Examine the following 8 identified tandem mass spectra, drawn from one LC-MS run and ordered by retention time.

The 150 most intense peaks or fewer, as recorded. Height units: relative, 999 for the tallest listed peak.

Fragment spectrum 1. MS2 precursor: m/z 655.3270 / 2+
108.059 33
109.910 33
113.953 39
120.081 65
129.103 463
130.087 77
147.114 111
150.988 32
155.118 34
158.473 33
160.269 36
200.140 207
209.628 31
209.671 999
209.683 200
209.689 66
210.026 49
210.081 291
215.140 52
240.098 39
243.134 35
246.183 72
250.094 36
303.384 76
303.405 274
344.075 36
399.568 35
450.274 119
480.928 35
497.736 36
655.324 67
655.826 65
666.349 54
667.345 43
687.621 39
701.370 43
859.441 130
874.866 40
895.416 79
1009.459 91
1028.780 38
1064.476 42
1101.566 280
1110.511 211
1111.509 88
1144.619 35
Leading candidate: AKTNNDTDGFVK (high)
Calculated mass: 1308.6310 Da; Organism: Drosophila melanogaster; Precursor neutral mass: 1308.639 Da
Interpreted peaks: 147.114 y1 | 246.183 y2 | 450.274 y4 | 666.349 y6 | 895.416 y8 | 1009.459 y9 | 1110.511 y10 | 200.140 b2 | 1064.476 b10 | 129.103 y1-H2O | 130.087 y1-NH3 | 655.324 p++ | 120.081 F immonium | 655.826 p++ M+1 | 1111.509 y10 M+1

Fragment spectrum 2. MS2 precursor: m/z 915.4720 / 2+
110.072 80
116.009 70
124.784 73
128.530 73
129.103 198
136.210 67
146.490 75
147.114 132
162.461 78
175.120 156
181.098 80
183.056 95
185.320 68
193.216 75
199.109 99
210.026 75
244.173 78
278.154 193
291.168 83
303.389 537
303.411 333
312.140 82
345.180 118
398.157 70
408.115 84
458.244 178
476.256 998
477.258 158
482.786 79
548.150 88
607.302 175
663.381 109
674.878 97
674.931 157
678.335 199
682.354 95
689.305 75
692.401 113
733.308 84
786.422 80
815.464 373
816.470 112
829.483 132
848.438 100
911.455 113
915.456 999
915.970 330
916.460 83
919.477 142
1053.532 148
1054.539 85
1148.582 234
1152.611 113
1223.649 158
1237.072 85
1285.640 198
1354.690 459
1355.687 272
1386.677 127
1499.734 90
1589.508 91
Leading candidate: KTDVTHTQAAVAMPTMK (high)
Calculated mass: 1828.9175 Da; Precursor neutral mass: 1828.929 Da
Interpreted peaks: 147.114 y1 | 278.154 y2 | 476.256 y4 | 607.302 y5 | 678.335 y6 | 848.438 y8 | 919.477 y9 | 1148.582 y11 | 1285.640 y12 | 1386.677 y13 | 345.180 b3 | 682.354 b6 | 911.455 b8 | 1053.532 b10 | 1152.611 b11 | 1223.649 b12 | 1354.690 b13 | 129.103 y1-H2O | 458.244 y4-H2O | 181.098 int(PT-H2O) | 199.109 int(PT) | 110.072 H immonium | 477.258 y4 M+1 | 1054.539 b10 M+1 | 1355.687 b13 M+1

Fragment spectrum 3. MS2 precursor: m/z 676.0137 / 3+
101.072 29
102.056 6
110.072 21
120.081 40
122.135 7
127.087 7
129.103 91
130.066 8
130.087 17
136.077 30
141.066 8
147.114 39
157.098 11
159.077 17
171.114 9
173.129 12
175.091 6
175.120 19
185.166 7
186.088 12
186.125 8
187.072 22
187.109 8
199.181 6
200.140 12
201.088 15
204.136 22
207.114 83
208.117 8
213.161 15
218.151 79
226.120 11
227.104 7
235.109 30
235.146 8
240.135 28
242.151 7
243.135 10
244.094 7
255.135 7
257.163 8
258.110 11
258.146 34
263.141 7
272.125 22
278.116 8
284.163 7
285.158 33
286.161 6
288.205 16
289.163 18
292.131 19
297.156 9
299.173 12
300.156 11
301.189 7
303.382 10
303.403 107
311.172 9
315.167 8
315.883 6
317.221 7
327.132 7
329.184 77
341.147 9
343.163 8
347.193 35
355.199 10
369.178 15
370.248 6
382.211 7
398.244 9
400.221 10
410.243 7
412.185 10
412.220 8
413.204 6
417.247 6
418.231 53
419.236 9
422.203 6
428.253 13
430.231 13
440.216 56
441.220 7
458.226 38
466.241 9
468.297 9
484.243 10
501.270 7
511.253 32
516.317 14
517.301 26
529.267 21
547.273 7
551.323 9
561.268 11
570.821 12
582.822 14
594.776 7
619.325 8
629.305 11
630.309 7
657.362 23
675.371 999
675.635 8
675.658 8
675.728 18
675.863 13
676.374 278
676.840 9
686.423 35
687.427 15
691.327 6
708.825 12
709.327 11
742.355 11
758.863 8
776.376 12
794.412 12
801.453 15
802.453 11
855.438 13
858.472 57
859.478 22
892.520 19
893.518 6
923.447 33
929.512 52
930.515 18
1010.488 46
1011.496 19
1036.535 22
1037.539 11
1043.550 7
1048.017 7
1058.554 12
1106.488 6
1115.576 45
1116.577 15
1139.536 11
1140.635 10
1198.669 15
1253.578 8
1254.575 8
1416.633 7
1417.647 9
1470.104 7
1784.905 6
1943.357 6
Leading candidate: VGQILVYNEPHFYYQR (high)
Calculated mass: 2025.0108 Da; Organism: Drosophila melanogaster; Precursor neutral mass: 2025.019 Da
Interpreted peaks: 175.120 y1 | 466.241 y3 | 629.305 y4 | 776.376 y5 | 1010.488 y7 | 1139.536 y8 | 1253.578 y9 | 1416.633 y10 | 708.825 y10++ | 157.098 b2 | 285.158 b3 | 398.244 b4 | 561.268 y8-H2O++ | 129.103 a2 | 257.163 a3 | 370.248 a4 | 101.072 Q immonium | 102.056 E immonium | 110.072 H immonium | 120.081 F immonium | 136.077 Y immonium | 286.161 b3 M+1 | 630.309 y4 M+1 | 709.327 y10++ M+1 | 1011.496 y7 M+1 | 1254.575 y9 M+1 | 1417.647 y10 M+1

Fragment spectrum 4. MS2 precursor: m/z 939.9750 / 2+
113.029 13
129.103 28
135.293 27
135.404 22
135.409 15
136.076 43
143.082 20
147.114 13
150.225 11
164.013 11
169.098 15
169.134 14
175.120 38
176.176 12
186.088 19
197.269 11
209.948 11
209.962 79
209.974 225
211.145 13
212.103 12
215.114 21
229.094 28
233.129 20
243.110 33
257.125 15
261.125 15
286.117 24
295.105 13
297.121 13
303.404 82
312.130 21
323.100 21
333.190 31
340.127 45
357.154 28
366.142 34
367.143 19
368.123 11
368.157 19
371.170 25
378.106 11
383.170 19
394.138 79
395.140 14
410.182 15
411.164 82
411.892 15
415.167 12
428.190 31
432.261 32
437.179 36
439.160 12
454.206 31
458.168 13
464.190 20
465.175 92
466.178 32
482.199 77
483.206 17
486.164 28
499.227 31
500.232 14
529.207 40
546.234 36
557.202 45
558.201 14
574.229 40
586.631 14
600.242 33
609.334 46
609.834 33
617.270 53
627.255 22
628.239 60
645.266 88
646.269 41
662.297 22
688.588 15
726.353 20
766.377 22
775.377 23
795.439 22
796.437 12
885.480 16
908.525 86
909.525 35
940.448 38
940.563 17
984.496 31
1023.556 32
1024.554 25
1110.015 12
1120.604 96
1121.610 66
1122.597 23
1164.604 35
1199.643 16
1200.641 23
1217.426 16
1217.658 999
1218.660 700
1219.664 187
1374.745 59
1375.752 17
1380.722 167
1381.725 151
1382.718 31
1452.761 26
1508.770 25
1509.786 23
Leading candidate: AANNGAYPPDLSYIVSAR (high)
Calculated mass: 1877.9272 Da; Organism: Drosophila melanogaster; Precursor neutral mass: 1877.935 Da
Interpreted peaks: 175.120 y1 | 333.190 y3 | 432.261 y4 | 795.439 y7 | 908.525 y8 | 1023.556 y9 | 1120.604 y10 | 1217.658 y11 | 609.334 y11++ | 1380.722 y12 | 1508.770 y14 | 143.082 b2 | 257.125 b3 | 371.170 b4 | 428.190 b5 | 499.227 b6 | 662.297 b7 | 1199.643 y11-H2O | 1200.641 y11-NH3 | 410.182 b5-H2O | 411.164 b5-NH3 | 482.199 b6-NH3 | 645.266 b7-NH3 | 186.088 int(AN) | 229.094 int(NN) | 233.129 int(YP-CO) | 243.110 int(NGA) | 261.125 int(YP) | 286.117 int(NNG) | 357.154 int(ANNG) | 136.076 Y immonium | 483.206 b6-NH3 M+1 | 500.232 b6 M+1 | 609.834 y11++ M+1 | 646.269 b7-NH3 M+1 | 796.437 y7 M+1 | 909.525 y8 M+1 | 1024.554 y9 M+1 | 1121.610 y10 M+1 | 1218.660 y11 M+1 | 1219.664 y11 M+2 | 1381.725 y12 M+1 | 1382.718 y12 M+2 | 1509.786 y14 M+1

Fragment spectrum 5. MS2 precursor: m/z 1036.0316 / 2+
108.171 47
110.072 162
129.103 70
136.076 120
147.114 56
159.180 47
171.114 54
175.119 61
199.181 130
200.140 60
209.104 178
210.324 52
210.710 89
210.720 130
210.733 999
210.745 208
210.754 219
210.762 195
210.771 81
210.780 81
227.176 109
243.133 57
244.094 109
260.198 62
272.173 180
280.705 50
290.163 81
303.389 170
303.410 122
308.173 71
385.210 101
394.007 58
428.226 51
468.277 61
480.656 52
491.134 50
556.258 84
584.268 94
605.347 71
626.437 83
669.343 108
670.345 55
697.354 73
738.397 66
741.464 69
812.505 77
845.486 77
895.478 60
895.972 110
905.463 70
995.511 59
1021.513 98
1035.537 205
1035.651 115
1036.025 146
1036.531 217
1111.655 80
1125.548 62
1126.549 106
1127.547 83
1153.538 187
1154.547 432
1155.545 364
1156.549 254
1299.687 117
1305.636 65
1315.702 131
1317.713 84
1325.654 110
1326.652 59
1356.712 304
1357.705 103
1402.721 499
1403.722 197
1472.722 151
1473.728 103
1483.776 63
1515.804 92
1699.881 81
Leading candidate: HAVTM[Oxidation]LPGGGIGPELMGYVR (fairly high)
Calculated mass: 2070.0391 Da; Organism: Drosophila melanogaster; Precursor neutral mass: 2070.049 Da
Interpreted peaks: 175.119 y1 | 738.397 y6 | 1021.513 y9 | 1402.721 y14 | 1515.804 y15 | 209.104 b2 | 308.173 b3 | 556.258 b5 | 669.343 b6 | 1699.881 y17-CH4SO | 290.163 b3-H2O | 605.347 b6-CH4SO | 1036.025 p++ | 110.072 H immonium | 136.076 Y immonium | 670.345 b6 M+1 | 1036.531 p++ M+1 | 1403.722 y14 M+1

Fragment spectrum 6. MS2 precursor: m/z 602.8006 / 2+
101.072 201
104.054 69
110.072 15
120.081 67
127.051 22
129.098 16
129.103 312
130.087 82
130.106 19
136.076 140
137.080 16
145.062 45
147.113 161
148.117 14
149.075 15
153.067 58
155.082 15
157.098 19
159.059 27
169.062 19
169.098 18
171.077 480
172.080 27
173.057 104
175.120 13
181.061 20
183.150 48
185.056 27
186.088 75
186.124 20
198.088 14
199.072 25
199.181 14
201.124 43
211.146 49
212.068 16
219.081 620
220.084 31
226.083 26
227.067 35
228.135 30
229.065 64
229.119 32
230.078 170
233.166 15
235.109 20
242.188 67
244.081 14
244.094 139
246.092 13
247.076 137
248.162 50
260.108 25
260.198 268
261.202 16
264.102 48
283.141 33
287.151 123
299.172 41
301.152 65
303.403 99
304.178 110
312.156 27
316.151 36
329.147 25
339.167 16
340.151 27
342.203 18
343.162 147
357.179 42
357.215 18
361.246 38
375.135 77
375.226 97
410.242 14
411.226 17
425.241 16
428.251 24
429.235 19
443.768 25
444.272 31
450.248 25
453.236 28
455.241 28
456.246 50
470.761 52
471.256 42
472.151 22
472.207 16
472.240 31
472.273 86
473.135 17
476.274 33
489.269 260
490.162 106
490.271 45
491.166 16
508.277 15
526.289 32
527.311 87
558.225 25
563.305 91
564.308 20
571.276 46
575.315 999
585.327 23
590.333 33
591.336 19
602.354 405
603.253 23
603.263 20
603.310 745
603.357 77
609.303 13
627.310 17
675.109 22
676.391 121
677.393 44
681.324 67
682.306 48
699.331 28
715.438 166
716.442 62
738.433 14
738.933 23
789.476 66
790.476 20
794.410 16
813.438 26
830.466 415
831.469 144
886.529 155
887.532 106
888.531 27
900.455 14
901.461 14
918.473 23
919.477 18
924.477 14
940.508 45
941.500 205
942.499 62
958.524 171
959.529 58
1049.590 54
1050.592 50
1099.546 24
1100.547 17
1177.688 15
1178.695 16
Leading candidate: DMQDILNDLK (high)
Calculated mass: 1203.5805 Da; Organism: Drosophila melanogaster; Precursor neutral mass: 1203.587 Da
Interpreted peaks: 147.113 y1 | 260.198 y2 | 375.226 y3 | 489.269 y4 | 715.438 y6 | 830.466 y7 | 958.524 y8 | 247.076 b2 | 375.135 b3 | 490.162 b4 | 129.103 y1-H2O | 130.087 y1-NH3 | 242.188 y2-H2O | 357.215 y3-H2O | 471.256 y4-H2O | 472.240 y4-NH3 | 585.327 y5-NH3 | 813.438 y7-NH3 | 940.508 y8-H2O | 941.500 y8-NH3 | 470.761 y8-H2O++ | 229.065 b2-H2O | 472.151 b4-H2O | 473.135 b4-NH3 | 219.081 a2 | 342.203 int(DIL) | 343.162 int(LND) | 357.179 int(QDI) | 456.246 int(DILN) | 101.072 Q immonium | 104.054 M immonium | 130.106 y1-H2O M+1 | 148.117 y1 M+1 | 220.084 a2 M+1 | 261.202 y2 M+1 | 490.271 y4 M+1 | 491.166 b4 M+1 | 716.442 y6 M+1 | 831.469 y7 M+1 | 942.499 y8-NH3 M+1 | 959.529 y8 M+1

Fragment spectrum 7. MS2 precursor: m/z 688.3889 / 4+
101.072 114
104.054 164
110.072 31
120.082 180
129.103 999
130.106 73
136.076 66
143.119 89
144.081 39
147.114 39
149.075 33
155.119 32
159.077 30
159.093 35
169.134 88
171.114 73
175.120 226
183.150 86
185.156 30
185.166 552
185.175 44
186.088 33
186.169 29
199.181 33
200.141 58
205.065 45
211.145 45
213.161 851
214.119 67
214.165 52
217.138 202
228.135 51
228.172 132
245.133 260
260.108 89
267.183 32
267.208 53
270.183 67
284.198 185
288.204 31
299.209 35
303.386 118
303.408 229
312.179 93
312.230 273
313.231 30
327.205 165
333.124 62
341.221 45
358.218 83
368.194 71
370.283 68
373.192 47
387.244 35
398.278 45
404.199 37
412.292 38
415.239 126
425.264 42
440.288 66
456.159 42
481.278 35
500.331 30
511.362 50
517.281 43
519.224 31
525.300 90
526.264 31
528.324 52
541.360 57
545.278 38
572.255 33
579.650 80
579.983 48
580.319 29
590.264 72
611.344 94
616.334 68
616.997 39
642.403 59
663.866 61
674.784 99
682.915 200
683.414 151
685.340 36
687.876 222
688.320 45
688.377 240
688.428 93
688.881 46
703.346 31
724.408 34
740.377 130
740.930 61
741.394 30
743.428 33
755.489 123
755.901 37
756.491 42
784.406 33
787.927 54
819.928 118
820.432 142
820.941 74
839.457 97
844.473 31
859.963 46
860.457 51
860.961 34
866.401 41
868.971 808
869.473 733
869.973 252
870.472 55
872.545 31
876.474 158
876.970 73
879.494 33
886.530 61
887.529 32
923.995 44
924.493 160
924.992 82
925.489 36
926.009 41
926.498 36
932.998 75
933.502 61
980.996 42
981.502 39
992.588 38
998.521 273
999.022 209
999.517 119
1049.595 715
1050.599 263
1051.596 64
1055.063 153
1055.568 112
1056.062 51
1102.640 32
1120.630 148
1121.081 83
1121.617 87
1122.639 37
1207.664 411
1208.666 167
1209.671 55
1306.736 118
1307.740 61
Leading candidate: VKGILMLMQPC[Carbamidomethyl]DHIIEIAFPLRR (fairly high)
Calculated mass: 2749.4958 Da; Organism: Drosophila melanogaster; Precursor neutral mass: 2749.526 Da
Interpreted peaks: 175.120 y1 | 541.360 y4 | 872.545 y7 | 682.915 y11++ | 868.971 y14++ | 579.650 y14+++ | 932.998 y15++ | 998.521 y16++ | 1055.063 y17++ | 228.172 b2 | 398.278 b4 | 511.362 b5 | 642.403 b6 | 755.489 b7 | 886.530 b8 | 859.963 y14-H2O++ | 923.995 y15-H2O++ | 924.493 y15-NH3++ | 211.145 b2-NH3 | 267.183 b3-H2O | 685.340 b12-NH3++ | 370.283 a4 | 284.198 int(GIL) | 299.209 int(KGI) | 358.218 int(ILM) | 373.192 int(LMQ) | 412.292 int(KGIL) | 415.239 int(GILM) | 101.072 Q immonium | 104.054 M immonium | 110.072 H immonium | 120.082 F immonium | 579.983 y14+++ M+1 | 580.319 y14+++ M+2 | 683.414 y11++ M+1 | 756.491 b7 M+1 | 869.473 y14++ M+1 | 869.973 y14++ M+2 | 870.472 y14++ M+3 | 887.529 b8 M+1 | 924.992 y15-NH3++ M+1 | 925.489 y15-NH3++ M+2 | 933.502 y15++ M+1 | 999.022 y16++ M+1 | 999.517 y16++ M+2 | 1055.568 y17++ M+1 | 1056.062 y17++ M+2

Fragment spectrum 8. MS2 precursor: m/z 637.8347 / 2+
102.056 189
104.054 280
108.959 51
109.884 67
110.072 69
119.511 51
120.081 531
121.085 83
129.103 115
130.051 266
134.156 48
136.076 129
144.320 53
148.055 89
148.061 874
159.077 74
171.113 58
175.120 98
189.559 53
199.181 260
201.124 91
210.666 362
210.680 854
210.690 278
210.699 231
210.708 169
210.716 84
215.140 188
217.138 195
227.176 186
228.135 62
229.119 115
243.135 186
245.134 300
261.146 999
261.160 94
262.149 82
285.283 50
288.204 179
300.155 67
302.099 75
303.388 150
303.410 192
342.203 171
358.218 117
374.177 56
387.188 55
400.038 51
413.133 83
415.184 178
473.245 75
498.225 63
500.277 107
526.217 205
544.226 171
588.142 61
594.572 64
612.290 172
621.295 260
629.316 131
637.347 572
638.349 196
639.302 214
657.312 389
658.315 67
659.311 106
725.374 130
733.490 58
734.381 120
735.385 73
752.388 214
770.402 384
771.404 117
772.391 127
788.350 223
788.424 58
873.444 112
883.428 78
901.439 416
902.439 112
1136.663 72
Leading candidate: LEGEDLIMIIE (high)
Calculated mass: 1273.6476 Da; Organism: Drosophila melanogaster; Precursor neutral mass: 1273.655 Da
Interpreted peaks: 148.061 y1 | 261.146 y2 | 243.135 b2 | 300.155 b3 | 544.226 b5 | 657.312 b6 | 770.402 b7 | 901.439 b8 | 130.051 y1-H2O | 526.217 b5-H2O | 752.388 b7-H2O | 883.428 b8-H2O | 215.140 a2 | 873.444 a8 | 629.316 p-NH3++ | 302.099 int(GED) | 342.203 int(DLI) | 358.218 int(LIM) | 415.184 int(GEDL) | 473.245 int(DLIM) | 102.056 E immonium | 104.054 M immonium | 262.149 y2 M+1 | 658.315 b6 M+1 | 771.404 b7 M+1 | 902.439 b8 M+1

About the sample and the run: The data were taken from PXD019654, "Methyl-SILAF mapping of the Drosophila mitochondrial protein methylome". Sample: Drosophila melanogaster. The protein sample was treated with trypsin for digestion. Method used for fragmentation: HCD.